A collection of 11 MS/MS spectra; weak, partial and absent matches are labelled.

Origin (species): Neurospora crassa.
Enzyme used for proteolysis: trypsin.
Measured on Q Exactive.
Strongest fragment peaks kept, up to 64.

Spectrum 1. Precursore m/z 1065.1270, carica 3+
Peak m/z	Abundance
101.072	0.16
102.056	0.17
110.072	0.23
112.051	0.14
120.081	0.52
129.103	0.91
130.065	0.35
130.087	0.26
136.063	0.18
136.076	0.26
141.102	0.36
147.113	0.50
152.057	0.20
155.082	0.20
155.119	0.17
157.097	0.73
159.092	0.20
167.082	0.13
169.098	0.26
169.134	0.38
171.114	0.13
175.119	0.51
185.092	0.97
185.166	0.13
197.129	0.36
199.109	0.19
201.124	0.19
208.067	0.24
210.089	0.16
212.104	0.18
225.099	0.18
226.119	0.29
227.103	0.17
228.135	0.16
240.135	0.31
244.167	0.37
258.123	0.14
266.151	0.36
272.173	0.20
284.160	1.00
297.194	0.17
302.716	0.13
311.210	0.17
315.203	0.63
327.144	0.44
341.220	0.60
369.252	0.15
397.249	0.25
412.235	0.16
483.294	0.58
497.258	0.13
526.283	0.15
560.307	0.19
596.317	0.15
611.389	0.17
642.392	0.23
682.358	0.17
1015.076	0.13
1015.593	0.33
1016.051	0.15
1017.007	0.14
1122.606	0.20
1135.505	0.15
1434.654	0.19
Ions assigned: 147.113 y1, 315.203 y3, 483.294 y5, 611.389 y6, 185.092 b2, 284.160 b3, 397.249 b4, 526.283 b5, 129.103 y1-H2O, 130.087 y1-NH3, 201.124 y2-NH3, 297.194 y3-H2O, 1122.606 y11-H3PO4, 167.082 b2-H2O, 266.151 b3-H2O, 157.097 a2, 369.252 a4, 240.135 internal-APA, 102.056 imm E, 120.081 imm F
Rank 1: SPVLEDDDFES(+79.97)DADDKILS(+79.97)EAEKPAPAK at M+2, probability 0.90
Mods: phosphorylation on S11 and phosphorylation on S19; Matched intensity: 45%; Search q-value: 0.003; Protein's organism: Neurospora crassa

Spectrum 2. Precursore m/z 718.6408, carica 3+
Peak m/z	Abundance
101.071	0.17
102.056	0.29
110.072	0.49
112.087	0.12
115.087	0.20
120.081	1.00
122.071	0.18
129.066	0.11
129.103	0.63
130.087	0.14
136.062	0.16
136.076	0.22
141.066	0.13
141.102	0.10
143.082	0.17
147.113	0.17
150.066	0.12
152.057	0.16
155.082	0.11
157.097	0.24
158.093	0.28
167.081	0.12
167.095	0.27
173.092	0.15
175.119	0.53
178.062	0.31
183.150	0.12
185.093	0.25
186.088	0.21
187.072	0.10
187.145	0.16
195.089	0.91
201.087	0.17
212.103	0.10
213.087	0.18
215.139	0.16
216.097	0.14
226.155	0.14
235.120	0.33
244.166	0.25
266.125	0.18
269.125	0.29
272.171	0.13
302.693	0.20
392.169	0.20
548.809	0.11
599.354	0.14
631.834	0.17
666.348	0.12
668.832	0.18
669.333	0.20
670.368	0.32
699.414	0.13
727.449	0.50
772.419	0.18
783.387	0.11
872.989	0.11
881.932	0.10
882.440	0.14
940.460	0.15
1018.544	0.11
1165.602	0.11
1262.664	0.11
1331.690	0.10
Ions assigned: 175.119 y1, 940.460 y7, 1165.602 y9, 1262.664 y10, 631.834 y10++, 195.089 b2, 266.125 b3, 158.093 y1-NH3, 1331.690 y11-H3PO4, 666.348 y11-H3PO4++, 783.387 y13-H3PO4++, 392.169 b5-H3PO4, 167.095 a2, 101.071 imm Q, 102.056 imm E, 110.072 imm H, 112.087 imm R-NH3, 136.076 imm Y
Rank 1: GHAGS(+79.97)PHS(+79.97)PPKTQYELMR at M+1, probability 0.90
Mods: phosphorylation on S5 and phosphorylation on S8; Matched intensity: 33%; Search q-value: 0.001; Protein's organism: Neurospora crassa

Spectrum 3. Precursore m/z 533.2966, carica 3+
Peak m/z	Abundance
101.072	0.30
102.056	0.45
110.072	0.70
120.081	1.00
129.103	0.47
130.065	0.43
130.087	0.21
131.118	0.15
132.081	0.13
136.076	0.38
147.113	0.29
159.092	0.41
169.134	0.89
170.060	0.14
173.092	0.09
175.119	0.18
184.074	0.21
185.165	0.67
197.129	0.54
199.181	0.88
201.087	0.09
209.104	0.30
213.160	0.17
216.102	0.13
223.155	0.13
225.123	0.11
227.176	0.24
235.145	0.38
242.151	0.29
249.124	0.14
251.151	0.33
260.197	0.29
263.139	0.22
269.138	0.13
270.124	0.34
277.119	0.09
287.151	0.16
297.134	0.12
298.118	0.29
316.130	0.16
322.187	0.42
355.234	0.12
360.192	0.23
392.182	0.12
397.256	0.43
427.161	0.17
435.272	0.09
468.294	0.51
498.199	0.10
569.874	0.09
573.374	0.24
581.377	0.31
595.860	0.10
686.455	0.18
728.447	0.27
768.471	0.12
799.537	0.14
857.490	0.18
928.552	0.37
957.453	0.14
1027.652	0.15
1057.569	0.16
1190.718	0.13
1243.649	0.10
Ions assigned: none made
Rank 1: no confident match

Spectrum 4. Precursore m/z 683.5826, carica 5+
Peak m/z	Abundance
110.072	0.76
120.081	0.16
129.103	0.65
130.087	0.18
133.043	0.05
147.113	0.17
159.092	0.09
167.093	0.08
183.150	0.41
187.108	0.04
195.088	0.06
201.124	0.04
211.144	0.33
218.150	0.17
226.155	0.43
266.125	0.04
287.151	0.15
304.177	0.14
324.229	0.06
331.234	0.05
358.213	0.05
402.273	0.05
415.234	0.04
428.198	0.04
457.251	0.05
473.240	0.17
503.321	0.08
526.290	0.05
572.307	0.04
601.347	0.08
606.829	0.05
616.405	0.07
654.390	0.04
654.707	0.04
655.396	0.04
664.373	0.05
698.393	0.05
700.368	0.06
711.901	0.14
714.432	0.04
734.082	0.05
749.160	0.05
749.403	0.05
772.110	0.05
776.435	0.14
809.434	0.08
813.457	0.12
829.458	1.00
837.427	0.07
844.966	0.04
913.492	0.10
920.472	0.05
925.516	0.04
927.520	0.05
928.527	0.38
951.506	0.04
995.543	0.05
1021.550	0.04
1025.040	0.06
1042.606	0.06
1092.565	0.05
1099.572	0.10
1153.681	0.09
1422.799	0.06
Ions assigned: 147.113 y1, 218.150 y2, 331.234 y3, 402.273 y4, 503.321 y5, 616.405 y6, 776.435 y7, 913.492 y8, 457.251 y8++, 1099.572 y9, 606.829 y10++, 1422.799 y12, 711.901 y12++, 951.506 y17++, 1025.040 y18++, 304.177 b2, 601.347 b5, 714.432 b6, 829.458 b7, 415.234 b7++, 928.527 b8, 1153.681 b10, 813.457 b14++, 995.543 b18++, 734.082 b20+++, 129.103 y1-H2O, 130.087 y1-NH3, 201.124 y2-NH3, 287.151 b2-NH3, 167.093 internal-GH-CO, 183.150 internal-PL-CO, 195.088 internal-GH, 211.144 internal-PL, 226.155 internal-PK, 266.125 internal-AGH, 324.229 internal-PII, 358.213 internal-PLF, 473.240 internal-PLFD, 526.290 internal-PLSLD, 572.307 internal-PLFDV, 698.393 internal-PKPLFD, 110.072 imm H, 120.081 imm F, 133.043 imm C(cam), 159.092 imm W
Rank 1: FRPLSLDVPKPLFDVAGHPIIWHC(+57.02)LTAIAK at M+2, probability 0.99
Mods: carbamidomethylation on C24; Matched intensity: 88%; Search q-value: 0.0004; Protein's organism: Neurospora crassa

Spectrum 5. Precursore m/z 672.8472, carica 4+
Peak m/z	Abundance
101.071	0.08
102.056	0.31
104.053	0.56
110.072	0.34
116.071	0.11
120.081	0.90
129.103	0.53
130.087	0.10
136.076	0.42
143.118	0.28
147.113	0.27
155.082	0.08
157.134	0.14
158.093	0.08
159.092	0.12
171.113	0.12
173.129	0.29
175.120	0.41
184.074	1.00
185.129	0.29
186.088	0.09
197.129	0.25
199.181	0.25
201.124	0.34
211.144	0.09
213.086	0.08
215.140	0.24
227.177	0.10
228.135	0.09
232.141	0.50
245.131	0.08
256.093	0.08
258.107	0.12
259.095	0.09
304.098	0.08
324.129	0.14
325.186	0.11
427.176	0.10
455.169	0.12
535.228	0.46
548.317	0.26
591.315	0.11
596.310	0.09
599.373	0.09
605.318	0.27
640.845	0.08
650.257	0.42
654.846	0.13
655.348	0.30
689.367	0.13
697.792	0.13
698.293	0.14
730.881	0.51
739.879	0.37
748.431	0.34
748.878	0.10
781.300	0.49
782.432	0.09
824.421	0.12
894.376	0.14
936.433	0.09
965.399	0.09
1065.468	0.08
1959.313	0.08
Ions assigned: 175.120 y1, 232.141 y2, 535.228 y5, 650.257 y6, 781.300 y7, 894.376 y8, 965.399 y9, 739.879 y14++, 605.318 b11++, 654.846 b12++, 748.878 b14++, 158.093 y1-NH3, 596.310 b11-H2O++, 689.367 b13-H2O++, 304.098 internal-MDG, 101.071 imm Q, 102.056 imm E, 104.053 imm M, 110.072 imm H, 655.348 b12++ isotope
Rank 1: SSKQEQIHASIVSTLLALMDGMDGR at M+1, probability 0.90
Mods: none; Matched intensity: 37%; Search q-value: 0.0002; Protein's organism: Neurospora crassa

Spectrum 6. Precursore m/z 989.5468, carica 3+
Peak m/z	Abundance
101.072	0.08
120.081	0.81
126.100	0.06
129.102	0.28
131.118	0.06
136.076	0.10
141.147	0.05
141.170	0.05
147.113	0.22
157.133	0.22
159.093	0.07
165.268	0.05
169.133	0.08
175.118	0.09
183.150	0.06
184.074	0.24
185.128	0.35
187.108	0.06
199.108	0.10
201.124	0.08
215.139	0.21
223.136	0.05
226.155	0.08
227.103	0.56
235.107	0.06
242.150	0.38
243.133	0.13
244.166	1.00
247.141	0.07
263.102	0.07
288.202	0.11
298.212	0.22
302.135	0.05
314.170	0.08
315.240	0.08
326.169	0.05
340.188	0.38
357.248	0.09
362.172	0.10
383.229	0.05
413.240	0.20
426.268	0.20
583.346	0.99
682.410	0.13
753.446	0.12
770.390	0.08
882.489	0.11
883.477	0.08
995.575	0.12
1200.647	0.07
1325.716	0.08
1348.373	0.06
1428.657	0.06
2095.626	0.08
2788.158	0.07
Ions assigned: 147.113 y1, 244.166 y2, 357.248 y3, 583.346 y5, 682.410 y6, 753.446 y7, 882.489 y8, 995.575 y9, 185.128 b2, 298.212 b3, 426.268 b4, 129.102 y1-H2O, 226.155 y2-H2O, 157.133 a2, 187.108 internal-SV, 199.108 internal-PT, 215.139 internal-TI, 227.103 internal-PE, 235.107 internal-DF-CO, 242.150 internal-LQ, 243.133 internal-LE, 263.102 internal-DF, 302.135 internal-DSV, 314.170 internal-IEA, 326.169 internal-VPE, 340.188 internal-PEI, 362.172 internal-VDF, 413.240 internal-PTTI, 101.072 imm Q, 120.081 imm F
Rank 1: ALLQPTTILEDLDSVDFVIEAVPEIPK at M+1, probability 0.90
Mods: none; Matched intensity: 79%; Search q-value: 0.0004; Protein's organism: Neurospora crassa

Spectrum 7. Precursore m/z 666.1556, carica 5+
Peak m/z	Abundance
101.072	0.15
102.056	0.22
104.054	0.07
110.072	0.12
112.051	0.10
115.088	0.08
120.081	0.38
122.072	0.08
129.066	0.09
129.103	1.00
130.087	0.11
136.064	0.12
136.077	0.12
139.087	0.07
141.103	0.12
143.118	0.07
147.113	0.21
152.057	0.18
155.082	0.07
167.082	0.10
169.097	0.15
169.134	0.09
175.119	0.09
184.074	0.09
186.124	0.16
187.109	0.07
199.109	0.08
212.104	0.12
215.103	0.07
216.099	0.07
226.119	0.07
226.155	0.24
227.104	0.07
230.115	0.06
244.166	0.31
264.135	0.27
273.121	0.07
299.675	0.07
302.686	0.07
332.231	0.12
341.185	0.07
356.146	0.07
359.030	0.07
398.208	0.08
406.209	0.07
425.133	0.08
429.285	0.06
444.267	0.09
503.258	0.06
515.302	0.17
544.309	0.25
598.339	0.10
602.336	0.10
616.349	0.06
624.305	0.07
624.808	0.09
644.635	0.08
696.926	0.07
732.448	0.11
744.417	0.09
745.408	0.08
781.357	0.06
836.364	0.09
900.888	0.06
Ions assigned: 147.113 y1, 244.166 y2, 429.285 y4, 696.926 y13++, 732.448 y14++, 129.103 y1-H2O, 130.087 y1-NH3, 226.155 y2-H2O, 212.104 b3-H3PO4, 406.209 b5-H3PO4, 503.258 b6-H3PO4, 602.336 b7-H3PO4, 115.088 a2, 101.072 imm Q
Rank 1: AAS(+79.97)PPPVPAPKPQQSNDVAVPRPSTVNLGKPK at M+2, probability 0.55; or AASPPPVPAPKPQQS(+79.97)NDVAVPRPSTVNLGKPK at M+2, probability 0.30
The peaks do not settle the modification site.
Protein's organism: Neurospora crassa

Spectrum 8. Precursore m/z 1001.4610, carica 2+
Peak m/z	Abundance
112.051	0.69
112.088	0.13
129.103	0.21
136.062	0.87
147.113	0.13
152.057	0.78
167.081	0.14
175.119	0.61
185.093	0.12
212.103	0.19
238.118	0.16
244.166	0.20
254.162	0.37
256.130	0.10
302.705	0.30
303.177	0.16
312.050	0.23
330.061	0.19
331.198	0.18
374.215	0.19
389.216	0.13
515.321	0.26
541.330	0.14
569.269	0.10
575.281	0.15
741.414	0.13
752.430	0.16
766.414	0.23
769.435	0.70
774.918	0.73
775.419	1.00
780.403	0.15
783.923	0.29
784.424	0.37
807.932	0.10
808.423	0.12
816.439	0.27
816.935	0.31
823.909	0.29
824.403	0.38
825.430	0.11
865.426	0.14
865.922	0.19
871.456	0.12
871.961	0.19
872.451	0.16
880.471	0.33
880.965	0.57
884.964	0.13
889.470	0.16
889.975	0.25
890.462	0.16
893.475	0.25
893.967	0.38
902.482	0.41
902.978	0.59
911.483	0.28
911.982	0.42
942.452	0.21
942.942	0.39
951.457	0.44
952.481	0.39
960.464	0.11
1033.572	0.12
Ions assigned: 175.119 y1, 303.177 y3, 374.215 y4, 769.435 y8, 823.909 y16++, 774.918 y16-H3PO4++, 865.426 y17-H3PO4++, 256.130 b3-H3PO4, 951.457 p-H3PO4++, 112.088 imm R-NH3, 775.419 y16-H3PO4++ isotope, 865.922 y17-H3PO4++ isotope
Rank 1: ATT(+79.97)PGLTGRES(+79.97)PQAVAGAR at M+2, probability 0.80; or ATT(+79.97)PGLT(+79.97)GRESPQAVAGAR at M+2, probability 0.05
The peaks do not settle the modification site.
Protein's organism: Neurospora crassa

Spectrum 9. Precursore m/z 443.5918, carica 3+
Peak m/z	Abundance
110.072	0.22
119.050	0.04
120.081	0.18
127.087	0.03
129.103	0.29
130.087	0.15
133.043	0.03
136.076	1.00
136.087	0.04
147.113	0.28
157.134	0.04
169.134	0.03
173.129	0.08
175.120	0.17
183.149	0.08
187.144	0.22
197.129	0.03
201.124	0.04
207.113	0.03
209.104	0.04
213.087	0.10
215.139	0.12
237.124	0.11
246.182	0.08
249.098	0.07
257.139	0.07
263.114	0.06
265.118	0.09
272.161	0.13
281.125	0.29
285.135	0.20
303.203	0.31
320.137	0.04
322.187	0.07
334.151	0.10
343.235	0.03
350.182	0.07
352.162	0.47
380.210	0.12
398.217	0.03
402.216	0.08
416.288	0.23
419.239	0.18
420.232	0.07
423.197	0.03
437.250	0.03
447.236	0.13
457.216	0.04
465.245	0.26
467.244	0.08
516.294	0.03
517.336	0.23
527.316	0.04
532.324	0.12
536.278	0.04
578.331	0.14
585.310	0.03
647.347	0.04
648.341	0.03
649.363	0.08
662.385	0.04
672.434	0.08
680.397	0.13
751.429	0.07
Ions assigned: 147.113 y1, 246.182 y2, 303.203 y3, 416.288 y4, 517.336 y5, 680.397 y6, 751.429 y7, 281.125 b2, 352.162 b3, 465.245 b4, 578.331 b5, 649.363 b6, 129.103 y1-H2O, 130.087 y1-NH3, 662.385 y6-H2O, 263.114 b2-H2O, 334.151 b3-H2O, 447.236 b4-H2O, 437.250 a4, 187.144 internal-TL-CO, 197.129 internal-TL-H2O, 209.104 internal-HA, 215.139 internal-TL, 237.124 internal-YT-CO, 265.118 internal-YT, 272.161 internal-TLG, 322.187 internal-HAL, 110.072 imm H, 136.076 imm Y
Rank 1: E(+14.02)HALLAYTLGVK, probability 0.90
Mods: methylation on E1; Precursor mass error: +2.7 ppm; Matched intensity: 69%; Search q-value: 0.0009; Protein's organism: Neurospora crassa

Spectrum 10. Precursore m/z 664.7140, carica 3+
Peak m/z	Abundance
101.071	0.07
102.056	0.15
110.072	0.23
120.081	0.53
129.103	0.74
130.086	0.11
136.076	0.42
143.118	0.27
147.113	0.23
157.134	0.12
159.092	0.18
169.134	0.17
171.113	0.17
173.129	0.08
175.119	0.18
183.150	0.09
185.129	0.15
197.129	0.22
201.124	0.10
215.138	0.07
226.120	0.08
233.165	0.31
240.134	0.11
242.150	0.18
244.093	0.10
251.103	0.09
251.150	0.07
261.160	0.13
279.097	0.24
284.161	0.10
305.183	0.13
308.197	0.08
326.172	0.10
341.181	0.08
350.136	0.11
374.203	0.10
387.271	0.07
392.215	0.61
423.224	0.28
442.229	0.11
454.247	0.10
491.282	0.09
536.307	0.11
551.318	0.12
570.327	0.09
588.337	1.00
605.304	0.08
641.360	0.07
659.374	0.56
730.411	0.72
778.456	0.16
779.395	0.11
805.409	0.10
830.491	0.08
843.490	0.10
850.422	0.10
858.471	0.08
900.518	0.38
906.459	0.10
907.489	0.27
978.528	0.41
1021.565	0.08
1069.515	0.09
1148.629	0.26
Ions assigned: 147.113 y1, 305.183 y3, 392.215 y4, 491.282 y5, 588.337 y6, 659.374 y7, 730.411 y8, 843.490 y9, 900.518 y10, 551.318 b5, 907.489 b8, 454.247 b8++, 978.528 b9, 1148.629 b11, 129.103 y1-H2O, 130.086 y1-NH3, 374.203 y4-H2O, 570.327 y6-H2O, 641.360 y7-H2O, 143.118 internal-LG-CO, 157.134 internal-AL-CO, 169.134 internal-PV-CO, 171.113 internal-LG, 185.129 internal-AL, 197.129 internal-PV, 240.134 internal-AAP, 242.150 internal-ALG, 244.093 internal-NE, 284.161 internal-PVS, 308.197 internal-PPI, 326.172 internal-PID, 341.181 internal-PVSG, 423.224 internal-PPID, 442.229 internal-PVSGT, 536.307 internal-PPIDI, 102.056 imm E
Rank 1: KPPIDINEALGIAAPVSGTK at M+1, probability 0.99
Mods: none; Matched intensity: 68%; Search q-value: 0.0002; Protein's organism: Neurospora crassa

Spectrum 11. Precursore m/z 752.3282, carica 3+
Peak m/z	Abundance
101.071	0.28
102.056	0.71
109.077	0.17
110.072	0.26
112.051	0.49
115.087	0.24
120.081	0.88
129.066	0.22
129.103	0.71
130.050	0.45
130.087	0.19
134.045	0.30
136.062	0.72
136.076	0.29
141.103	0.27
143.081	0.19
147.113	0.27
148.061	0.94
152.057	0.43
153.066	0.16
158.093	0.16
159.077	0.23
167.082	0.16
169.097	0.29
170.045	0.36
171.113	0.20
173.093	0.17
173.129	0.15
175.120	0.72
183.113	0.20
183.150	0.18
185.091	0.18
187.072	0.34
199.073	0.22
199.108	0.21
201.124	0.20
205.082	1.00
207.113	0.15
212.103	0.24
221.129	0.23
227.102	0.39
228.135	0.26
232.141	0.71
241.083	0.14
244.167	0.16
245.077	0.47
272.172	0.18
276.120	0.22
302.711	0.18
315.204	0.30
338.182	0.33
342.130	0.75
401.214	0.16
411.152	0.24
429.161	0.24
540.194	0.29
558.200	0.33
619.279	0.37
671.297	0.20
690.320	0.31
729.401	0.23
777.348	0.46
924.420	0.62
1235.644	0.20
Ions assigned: 175.120 y1, 232.141 y2, 619.279 y6, 690.320 y7, 777.348 y8, 924.420 y9, 158.093 y1-NH3, 102.056 a1, 276.120 internal-STS, 101.071 imm Q, 120.081 imm F
Rank 1: ERS(+79.97)QSTSTVSSVFSASNADGR at M+2, probability 0.20; or ERSQS(+79.97)TSTVSSVFSASNADGR at M+2, probability 0.20; or ERSQSTS(+79.97)TVSSVFSASNADGR at M+2, probability 0.15; or ERS(+79.97)Q(+0.98)STSTVSSVFSASNADGR at M+1, probability 0.15